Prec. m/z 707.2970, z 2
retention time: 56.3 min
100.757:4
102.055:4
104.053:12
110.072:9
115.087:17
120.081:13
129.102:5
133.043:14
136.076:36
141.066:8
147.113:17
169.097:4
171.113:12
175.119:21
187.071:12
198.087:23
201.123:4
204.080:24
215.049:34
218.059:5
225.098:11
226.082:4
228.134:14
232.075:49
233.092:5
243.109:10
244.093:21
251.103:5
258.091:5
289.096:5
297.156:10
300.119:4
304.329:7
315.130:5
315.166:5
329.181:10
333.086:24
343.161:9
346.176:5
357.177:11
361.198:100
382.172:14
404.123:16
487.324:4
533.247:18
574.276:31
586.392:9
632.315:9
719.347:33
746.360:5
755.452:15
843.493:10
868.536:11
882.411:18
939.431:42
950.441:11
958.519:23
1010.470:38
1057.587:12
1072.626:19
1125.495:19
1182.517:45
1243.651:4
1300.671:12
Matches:
* AC[Carbamidomethyl]GDAGYSVGDWR	secure
Modifications: carbamidomethylation on C2
Error: +1.1 ppm
Explained intensity: 55%
Cleavages seen: 10 of 12
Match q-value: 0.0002
Stretches of unproven order: A1-C2, G10-D11
Assigned peaks:
133.04,immonium C(cam)
136.08,immonium Y
175.12,y_1
187.07,int DA
204.08,a_2
218.06,int C[Carbamidomethyl]G
232.08,b_2
233.09,int YS-H2O
244.09,int GDA
251.10,int YS
289.10,b_3
333.09,int C[Carbamidomethyl]GD
361.20,y_2
404.12,b_4
533.25,y_4
632.32,y_5
719.35,y_6
882.41,y_7
939.43,y_8
1010.47,y_9
1125.50,y_10
1182.52,y_11

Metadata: The protease used was trypsin. Acquired on Q Exactive.